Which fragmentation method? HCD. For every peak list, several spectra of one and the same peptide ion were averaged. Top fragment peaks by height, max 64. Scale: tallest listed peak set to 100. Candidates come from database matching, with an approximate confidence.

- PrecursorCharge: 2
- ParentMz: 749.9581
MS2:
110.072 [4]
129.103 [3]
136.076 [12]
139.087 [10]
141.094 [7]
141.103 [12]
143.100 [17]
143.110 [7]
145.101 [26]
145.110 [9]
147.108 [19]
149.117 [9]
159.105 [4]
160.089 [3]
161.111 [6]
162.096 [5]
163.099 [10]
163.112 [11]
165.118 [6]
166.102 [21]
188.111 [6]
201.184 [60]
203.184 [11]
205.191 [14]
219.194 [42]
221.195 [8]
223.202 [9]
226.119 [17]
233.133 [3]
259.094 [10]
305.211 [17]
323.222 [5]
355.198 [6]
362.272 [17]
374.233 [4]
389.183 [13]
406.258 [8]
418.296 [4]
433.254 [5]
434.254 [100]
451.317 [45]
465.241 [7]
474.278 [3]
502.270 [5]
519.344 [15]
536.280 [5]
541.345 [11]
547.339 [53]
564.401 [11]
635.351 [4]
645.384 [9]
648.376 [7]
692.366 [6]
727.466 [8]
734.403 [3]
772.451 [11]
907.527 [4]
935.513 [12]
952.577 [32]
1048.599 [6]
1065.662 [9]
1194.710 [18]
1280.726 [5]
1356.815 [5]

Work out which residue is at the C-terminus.
Lysine [K].

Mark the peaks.
136.08 is Imm-Y; 305.21 is cleaved tag; 389.18 is internal PQY; 406.26 is a1; 434.25 is b1; 451.32 is y1; 502.27 is internal LPQY; 519.34 is a2; 547.34 is b2; 564.40 is y2; 727.47 is y3; 772.45 is b4; 907.53 is a5; 935.51 is b5; 952.58 is y5; 1048.60 is b6; 1065.66 is y6

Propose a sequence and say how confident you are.
(itraq8)-ELPQYIK(itraq8)
Confidence: 99%
Runners-up: none

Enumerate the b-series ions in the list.
b1, b2, b4, b5 and b6.